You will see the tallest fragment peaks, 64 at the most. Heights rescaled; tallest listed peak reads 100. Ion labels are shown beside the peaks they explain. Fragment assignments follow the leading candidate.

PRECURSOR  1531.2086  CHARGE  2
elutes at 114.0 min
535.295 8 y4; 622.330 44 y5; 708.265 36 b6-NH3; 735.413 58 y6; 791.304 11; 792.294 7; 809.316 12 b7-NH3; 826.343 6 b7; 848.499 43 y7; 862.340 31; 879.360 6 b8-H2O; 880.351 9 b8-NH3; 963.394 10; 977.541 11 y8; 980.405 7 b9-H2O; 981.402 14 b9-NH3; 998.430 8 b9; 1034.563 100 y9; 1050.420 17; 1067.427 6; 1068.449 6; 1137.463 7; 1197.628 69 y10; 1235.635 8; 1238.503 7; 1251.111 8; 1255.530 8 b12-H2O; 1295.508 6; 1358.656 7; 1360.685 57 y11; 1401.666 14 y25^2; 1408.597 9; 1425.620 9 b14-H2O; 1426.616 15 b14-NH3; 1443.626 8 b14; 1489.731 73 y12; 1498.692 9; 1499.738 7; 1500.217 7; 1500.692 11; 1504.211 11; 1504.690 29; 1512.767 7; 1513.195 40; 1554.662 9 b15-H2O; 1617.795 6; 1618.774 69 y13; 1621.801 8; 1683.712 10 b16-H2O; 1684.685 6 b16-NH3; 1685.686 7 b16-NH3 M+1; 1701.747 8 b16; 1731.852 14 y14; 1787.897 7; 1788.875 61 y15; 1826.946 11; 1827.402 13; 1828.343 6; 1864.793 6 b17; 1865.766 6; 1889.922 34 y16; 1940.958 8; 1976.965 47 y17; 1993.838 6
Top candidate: QMSTNYTATSSTGLQ(deam)EYYGEILSNVFR
Match confidence: almost certain
Mods: deamidation on Q15 | Formula: C133H201N33O48S | Monoisotopic mass: 3060.4022 Da | Precursor error: +0.1 ppm | Intensity explained: 73% | Bond coverage: 17 of 26 | Observed mass: 3060.403 Da

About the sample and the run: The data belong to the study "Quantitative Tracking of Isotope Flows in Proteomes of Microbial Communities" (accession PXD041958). Chemoautotrophic acid mine drainage biofilms grown in laboratory bioreactors with (15NH4)2SO4 as nitrogen source; whole-cell protein extract digested and analysed by LC-MS/MS on an LTQ Orbitrap Velos with Orbitrap MS2. Recorded for this sample: organism: acid mine drainage microbial community; material: biofilm; time: time point 0; setting: laboratory bioreactor, 40 °C, aerobic. Proteolytic enzyme: trypsin. Setup: LTQ Orbitrap Velos, CID.